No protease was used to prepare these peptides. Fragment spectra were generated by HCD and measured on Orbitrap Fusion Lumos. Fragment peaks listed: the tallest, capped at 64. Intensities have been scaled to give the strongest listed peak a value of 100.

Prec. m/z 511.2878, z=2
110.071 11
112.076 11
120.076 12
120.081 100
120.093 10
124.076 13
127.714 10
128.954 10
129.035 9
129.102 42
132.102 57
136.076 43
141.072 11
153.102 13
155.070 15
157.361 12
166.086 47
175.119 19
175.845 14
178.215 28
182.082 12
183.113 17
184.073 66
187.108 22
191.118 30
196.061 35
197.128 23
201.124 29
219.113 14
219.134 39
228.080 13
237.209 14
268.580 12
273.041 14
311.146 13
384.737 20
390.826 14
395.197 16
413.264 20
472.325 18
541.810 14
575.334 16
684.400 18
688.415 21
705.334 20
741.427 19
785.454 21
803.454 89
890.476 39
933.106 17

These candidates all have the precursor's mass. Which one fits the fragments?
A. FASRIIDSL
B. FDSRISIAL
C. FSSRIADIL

Choose A, FASRIIDSL.

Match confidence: 99%
Ion assignments: imm(F) = 120.081; y1 = 132.102; y2 = 219.134; b8 = 890.476; a2 = 191.118; y2-H2O = 201.124; y7-H2O = 785.454; b6 = 688.415; b5 = 575.334; b2 = 219.113